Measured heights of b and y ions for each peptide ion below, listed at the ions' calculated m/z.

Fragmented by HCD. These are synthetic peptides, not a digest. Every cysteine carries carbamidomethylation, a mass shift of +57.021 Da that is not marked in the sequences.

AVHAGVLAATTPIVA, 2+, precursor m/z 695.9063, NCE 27
399.26 : 100 y4
189.12 : 76 y2
1202.69 : 54 b13
790.46 : 53 b9
992.55 : 47 b11
545.31 : 38 b12²⁺
719.42 : 37 b8
601.85 : 29 b13²⁺
891.50 : 28 b10
648.38 : 26 b7
535.30 : 22 b6
651.38 : 12 b14²⁺
496.78 : 11 b11²⁺
500.31 : 11 y5
379.21 : 9 b4
308.17 : 8 b3
395.73 : 8 b9²⁺
446.26 : 6 b10²⁺
436.23 : 5 b5
360.21 : 3 b8²⁺
601.36 : 3 y6
171.11 : 2 b2
302.21 : 2 y3
1089.61 : 2 b12

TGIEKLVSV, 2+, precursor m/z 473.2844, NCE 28
205.12 : 100 y2
674.41 : 62 y6
741.45 : 52 b7
642.38 : 38 b6
118.09 : 30 y1
159.08 : 28 b2
828.48 : 24 b8
844.51 : 20 y8
545.37 : 19 y5
787.49 : 19 y7
394.25 : 15 y7²⁺
371.23 : 14 b7²⁺
272.16 : 12 b3
401.20 : 11 b4
529.30 : 10 b5
304.19 : 4 y3
414.74 : 4 b8²⁺
417.27 : 2 y4

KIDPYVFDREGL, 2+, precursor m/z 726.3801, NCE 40
1095.55 : 100 y9
474.27 : 50 y4
736.36 : 29 y6
357.21 : 27 b3
835.43 : 22 y7
998.49 : 14 y8
1210.57 : 10 y10
242.19 : 9 b2
589.29 : 8 y5
132.10 : 3 y1
1323.66 : 3 y11
189.12 : 1 y2

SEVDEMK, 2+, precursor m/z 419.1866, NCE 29
621.29 : 100 y5
217.08 : 62 b2
147.11 : 42 y1
278.15 : 41 y2
522.22 : 39 y4
407.20 : 15 y3
750.33 : 9 y6
316.15 : 2 b3

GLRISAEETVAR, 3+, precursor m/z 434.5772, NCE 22
446.27 : 100 y4
575.31 : 71 y5
598.37 : 62 b6
246.16 : 56 y2
727.41 : 55 b7
345.22 : 54 y3
364.21 : 21 b7²⁺
856.45 : 21 b8
527.33 : 20 b5
428.73 : 17 b8²⁺
175.12 : 14 y1
223.64 : 13 y4²⁺
704.36 : 12 y6
299.69 : 10 b6²⁺
566.31 : 9 y10²⁺
440.30 : 8 b4
479.25 : 8 b9²⁺
327.21 : 7 b3
288.16 : 4 y5²⁺
957.50 : 4 b9
171.11 : 2 b2
173.12 : 2 y3²⁺
264.17 : 2 b5²⁺
352.68 : 2 y6²⁺
775.39 : 2 y7

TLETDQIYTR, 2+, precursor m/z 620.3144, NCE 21
1025.49 : 100 y8
215.14 : 63 b2
896.45 : 52 y7
439.23 : 24 y3
344.18 : 22 b3
513.25 : 20 y8²⁺
795.40 : 17 y6
680.37 : 12 y5
552.31 : 11 y4
276.17 : 10 y2
569.79 : 8 y9²⁺
801.40 : 8 b7
445.23 : 7 b4
560.26 : 5 b5
175.12 : 4 y1
688.31 : 4 b6
964.46 : 3 b8
1065.51 : 1 b9

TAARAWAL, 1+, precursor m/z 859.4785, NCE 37
400.23 : 100 b4
173.09 : 95 b2
244.13 : 34 b3
471.27 : 21 b5
728.38 : 20 b7
657.35 : 18 b6
616.36 : 12 y5
389.22 : 9 y3
758.43 : 9 y7

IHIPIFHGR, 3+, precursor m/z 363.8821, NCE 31
516.27 : 100 y4
251.15 : 93 b2
369.20 : 65 y3
726.40 : 63 y6
363.71 : 48 y6²⁺
232.14 : 37 y2
629.35 : 36 y5
364.23 : 26 b3
185.10 : 25 y3²⁺
175.12 : 16 y1
461.29 : 12 b4
258.64 : 10 y4²⁺
315.18 : 6 y5²⁺
420.25 : 2 y7²⁺
574.37 : 1 b5

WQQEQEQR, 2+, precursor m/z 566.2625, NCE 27
817.38 : 100 y6
315.15 : 41 b2
689.32 : 28 y5
560.28 : 17 y4
945.44 : 15 y7
303.18 : 11 y2
432.22 : 11 y3
473.22 : 8 y7²⁺
175.12 : 7 y1
443.20 : 6 b3
572.25 : 3 b4

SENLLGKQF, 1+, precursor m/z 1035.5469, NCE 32
331.12 : 100 b3
444.21 : 89 b4
479.26 : 47 y4
870.47 : 40 b8
422.24 : 31 y3
217.08 : 23 b2
294.14 : 22 y2
592.35 : 21 y5
557.29 : 20 b5
614.31 : 12 b6
705.43 : 8 y6
742.41 : 7 b7
819.47 : 7 y7

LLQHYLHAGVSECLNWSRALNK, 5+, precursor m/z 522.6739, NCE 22
494.77 : 100 y8²⁺
551.31 : 69 y9²⁺
631.33 : 55 y10²⁺
674.85 : 47 b12²⁺
754.87 : 36 b13²⁺
610.33 : 28 b11²⁺
437.75 : 25 y7²⁺
566.82 : 25 b10²⁺
421.22 : 12 y10³⁺
517.28 : 10 b9²⁺
344.71 : 5 y6²⁺
450.24 : 5 b12³⁺
695.85 : 4 y11²⁺
227.18 : 3 b2
367.88 : 3 y9³⁺
811.41 : 3 b14²⁺
147.11 : 2 y1
261.16 : 2 y2
330.18 : 2 y8³⁺
407.22 : 2 b11³⁺
488.77 : 2 b8²⁺
493.25 : 2 y12³⁺
503.58 : 2 b13³⁺
688.41 : 2 y6
355.23 : 1 b3
453.25 : 1 b7²⁺
739.36 : 1 y12²⁺
868.43 : 1 b15²⁺
1132.63 : 1 b10